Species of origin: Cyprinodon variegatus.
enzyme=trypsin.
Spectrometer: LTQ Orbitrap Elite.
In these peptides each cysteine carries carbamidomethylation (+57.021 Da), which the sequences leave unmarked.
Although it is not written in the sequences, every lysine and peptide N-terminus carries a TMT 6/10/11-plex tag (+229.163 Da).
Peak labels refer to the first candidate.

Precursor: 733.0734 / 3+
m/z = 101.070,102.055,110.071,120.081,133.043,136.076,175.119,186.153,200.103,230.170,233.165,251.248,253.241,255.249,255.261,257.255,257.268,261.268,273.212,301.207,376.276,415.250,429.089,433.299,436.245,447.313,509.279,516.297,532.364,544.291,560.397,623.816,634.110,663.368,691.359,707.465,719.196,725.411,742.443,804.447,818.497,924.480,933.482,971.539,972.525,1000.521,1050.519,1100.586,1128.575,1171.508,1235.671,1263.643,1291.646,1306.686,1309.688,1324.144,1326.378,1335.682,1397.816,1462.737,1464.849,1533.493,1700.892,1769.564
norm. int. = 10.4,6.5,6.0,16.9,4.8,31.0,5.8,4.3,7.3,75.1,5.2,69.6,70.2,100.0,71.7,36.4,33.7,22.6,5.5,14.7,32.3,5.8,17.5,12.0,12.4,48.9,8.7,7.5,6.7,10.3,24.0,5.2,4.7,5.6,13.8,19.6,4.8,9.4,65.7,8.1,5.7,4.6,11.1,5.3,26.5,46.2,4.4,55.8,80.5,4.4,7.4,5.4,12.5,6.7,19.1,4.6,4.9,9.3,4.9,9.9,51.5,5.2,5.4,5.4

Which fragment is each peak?
| m/z | ion |
|---|---|
| 101.070 | immonium Q |
| 102.055 | immonium E |
| 120.081 | immonium F |
| 136.076 | immonium Y |
| 230.170 | whole tag |
| 376.276 | y(1)+ |
| 436.245 | b(6)++ |
| 447.313 | y(2)+ |
| 560.397 | y(3)+ |
| 707.465 | y(4)+ |
| 725.411 | b(5)-NH3+ |
| 742.443 | b(5)+ |
| 818.497 | y(5)-NH3+ |
| 972.525 | a(7)+ |
| 1000.521 | b(7)+ |
| 1100.586 | a(8)+ |
| 1128.575 | b(8)+ |
| 1291.646 | b(9)+ |
| 1309.688 | y(9)-NH3+ |

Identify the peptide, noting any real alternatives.
* RAGLDEEQYAQFIAK (prob. 99%)

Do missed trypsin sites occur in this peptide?
Number missed: 1, directly after R1.

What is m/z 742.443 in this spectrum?
The peak at m/z 742.443 comes from b(5)+, that is, the first 5 residues (RAGLD), charge 1+.

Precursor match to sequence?
m/z calculated: 733.0721. Resulting error: +1.8 ppm.

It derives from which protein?
Zgc:101858 (A0A3Q2E055), residues 203 to 217.